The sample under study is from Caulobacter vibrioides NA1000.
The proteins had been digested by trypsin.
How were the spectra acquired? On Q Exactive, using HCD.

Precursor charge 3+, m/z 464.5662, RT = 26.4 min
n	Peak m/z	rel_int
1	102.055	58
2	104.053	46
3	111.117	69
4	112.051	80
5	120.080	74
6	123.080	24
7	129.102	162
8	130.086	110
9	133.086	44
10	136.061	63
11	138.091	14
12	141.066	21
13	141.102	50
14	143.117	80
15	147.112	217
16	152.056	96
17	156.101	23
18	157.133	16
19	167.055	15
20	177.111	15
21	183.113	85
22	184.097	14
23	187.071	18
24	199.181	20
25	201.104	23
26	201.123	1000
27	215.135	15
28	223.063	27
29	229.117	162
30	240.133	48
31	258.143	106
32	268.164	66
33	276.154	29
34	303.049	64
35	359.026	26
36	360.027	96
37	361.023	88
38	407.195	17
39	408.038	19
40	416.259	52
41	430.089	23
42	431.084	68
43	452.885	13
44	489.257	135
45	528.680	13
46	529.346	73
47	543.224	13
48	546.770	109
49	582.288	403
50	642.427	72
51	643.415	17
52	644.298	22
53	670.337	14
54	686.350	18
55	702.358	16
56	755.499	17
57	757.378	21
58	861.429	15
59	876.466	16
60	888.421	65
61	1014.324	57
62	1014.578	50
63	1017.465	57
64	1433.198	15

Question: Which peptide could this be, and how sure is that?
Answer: DLADTAREIMEK
Confidence: 0.99
Alternatives: none

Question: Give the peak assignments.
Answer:
102.055,immonium E
104.053,immonium M
129.102,y1-18
130.086,y1-17
147.112,y1
187.071,internal AD
201.123,a2
229.117,b2
258.143,y2-18
276.154,y2
407.195,y3
489.257,y8^2
546.770,y9^2
582.288,y10^2
876.466,y7